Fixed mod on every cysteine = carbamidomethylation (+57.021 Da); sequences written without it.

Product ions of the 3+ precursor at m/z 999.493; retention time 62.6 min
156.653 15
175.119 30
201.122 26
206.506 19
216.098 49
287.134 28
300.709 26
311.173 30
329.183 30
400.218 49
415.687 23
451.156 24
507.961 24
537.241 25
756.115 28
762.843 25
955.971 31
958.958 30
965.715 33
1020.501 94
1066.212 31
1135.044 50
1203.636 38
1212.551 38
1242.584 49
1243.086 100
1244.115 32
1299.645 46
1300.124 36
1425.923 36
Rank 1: LSQAITDLDEQLQHSDLWENETVRR (prob. 0.90)
Molecular formula: C127H202N38O46
Calculated mass: 2995.4635 Da
Backbone bonds with an ion: 7 of 24
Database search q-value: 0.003
Fragment ions:
- 175.119: y1
- 201.122: b2
- 287.134: SQA internal
- 311.173: b3-H2O
- 329.183: b3
- 400.218: b4
- 955.971: y15++
- 1020.501: y16++
- 1242.584: y20++
- 1243.086: y20++ iso1
- 1299.645: y10-H2O

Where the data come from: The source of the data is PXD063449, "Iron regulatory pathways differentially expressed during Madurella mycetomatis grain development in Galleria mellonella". Derived from Madurella mycetomatis. Sample conditions: strain: MM55; material: mycelia; treatment: iron limitation; time: 7 days; medium: iron-deplete yeast nitrogen base with glucose and glutamine, pH 6.5; extract: SDS lysate, FASP tryptic digest. Digestion was done with trypsin. Spectra were recorded on Q Exactive using HCD fragmentation.